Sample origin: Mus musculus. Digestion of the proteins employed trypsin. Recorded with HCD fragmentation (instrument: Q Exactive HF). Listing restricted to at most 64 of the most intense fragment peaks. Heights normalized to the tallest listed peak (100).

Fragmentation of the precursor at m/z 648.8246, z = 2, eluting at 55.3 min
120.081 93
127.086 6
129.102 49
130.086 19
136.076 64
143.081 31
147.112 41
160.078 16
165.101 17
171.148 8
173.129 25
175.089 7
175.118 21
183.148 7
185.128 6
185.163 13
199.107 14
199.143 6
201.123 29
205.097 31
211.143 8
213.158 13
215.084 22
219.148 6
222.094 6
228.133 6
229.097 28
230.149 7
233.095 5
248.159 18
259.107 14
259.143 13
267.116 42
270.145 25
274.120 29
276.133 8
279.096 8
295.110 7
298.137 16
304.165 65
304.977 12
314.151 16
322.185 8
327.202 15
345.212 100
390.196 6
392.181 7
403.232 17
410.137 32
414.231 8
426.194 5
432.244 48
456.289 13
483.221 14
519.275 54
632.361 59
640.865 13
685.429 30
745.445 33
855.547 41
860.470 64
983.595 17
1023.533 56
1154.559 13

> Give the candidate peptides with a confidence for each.
AAMYDIISSPTK
Probability: 99%

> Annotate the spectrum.
147.112 (y1), 248.159 (y2), 345.212 (y3), 432.244 (y4), 519.275 (y5), 632.361 (y6), 745.445 (y7), 860.470 (y8), 1023.533 (y9), 1154.559 (y10), 143.081 (b2), 274.120 (b3), 129.102 (y1-H2O), 130.086 (y1-NH3), 230.149 (y2-H2O), 327.202 (y3-H2O), 414.231 (y4-H2O), 173.129 (int. IS-CO), 199.107 (int. PT), 201.123 (int. IS), 267.116 (int. MY-CO), 279.096 (int. YD), 295.110 (int. MY), 392.181 (int. YDI), 410.137 (int. MYD), 136.076 (Imm-Y)

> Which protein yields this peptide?
Nipped-B-like protein (Nipbl, Q6KCD5), residues 342 to 353.

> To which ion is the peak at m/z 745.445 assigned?
The peak at m/z 745.445 is assigned to y7, which represents the last 7 residues (IISSPTK), charge 1+.

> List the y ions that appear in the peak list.
y1, y2, y3, y4, y5, y6, y7, y8, y9 and y10.